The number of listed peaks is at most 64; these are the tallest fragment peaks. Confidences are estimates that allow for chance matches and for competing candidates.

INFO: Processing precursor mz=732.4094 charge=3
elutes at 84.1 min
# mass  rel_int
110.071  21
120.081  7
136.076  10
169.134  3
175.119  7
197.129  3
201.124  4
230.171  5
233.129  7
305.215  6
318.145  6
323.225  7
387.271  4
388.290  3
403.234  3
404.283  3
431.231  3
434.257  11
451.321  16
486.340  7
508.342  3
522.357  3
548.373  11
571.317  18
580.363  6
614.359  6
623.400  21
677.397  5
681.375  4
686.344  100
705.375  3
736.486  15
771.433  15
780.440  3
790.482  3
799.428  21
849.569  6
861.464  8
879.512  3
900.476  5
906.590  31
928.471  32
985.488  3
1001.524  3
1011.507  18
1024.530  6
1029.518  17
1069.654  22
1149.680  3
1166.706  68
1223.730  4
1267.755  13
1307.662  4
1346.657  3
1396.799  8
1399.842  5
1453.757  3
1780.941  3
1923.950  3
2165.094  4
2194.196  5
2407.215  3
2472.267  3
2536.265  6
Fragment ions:
y1 +R	175.12
y3 +VI	387.27
y4 +V	486.34
y5 +H	623.40
y6 +L	736.49
y7 +L	849.57
y8 +G	906.59
y9 +Y	1069.65
y10 +P	1166.71
y11 +T	1267.76
y12 +E	1396.80
b1 +[+304.2071]-E	434.26
b2 +H	571.32
b3 +D	686.34
b4 +I	799.43
b5 +E	928.47
b6 +T	1029.52
b9 +PYG	1346.66
y10-NH3	1149.68
b6-H2O	1011.51
a4	771.43
a5	900.48
a6	1001.52
int PYG	318.15
int PYGL	431.23
int PYGLLH	681.38
H immonium	110.07
Y immonium	136.08
intact tag	305.22
Call: [+304.2071]-EHDIETPYGLLHVVIR (99%)
Mods: a TMTpro tag on the N-terminus
Molecular formula: C94[13C]7H160N24[15N]2O28
Calculated mass: 2194.2071 Da
Precursor error: -0.3 ppm
Bonds covered: 14 of 15
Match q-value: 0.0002
Protein: Protein NDRG4 (Ndrg4, Q9Z2L9)
Observed mass: 2194.206 Da

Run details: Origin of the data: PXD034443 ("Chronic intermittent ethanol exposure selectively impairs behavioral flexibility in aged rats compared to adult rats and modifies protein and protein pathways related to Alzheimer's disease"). The sample was sourced from Rattus norvegicus. Sample details: material: hippocampus; time: young adult (8 weeks old at start); tmt mix: ethanol gavage and water gavage rats; fraction: 2. Digestion of the proteins employed trypsin. For these measurements the instrument was Q Exactive HF.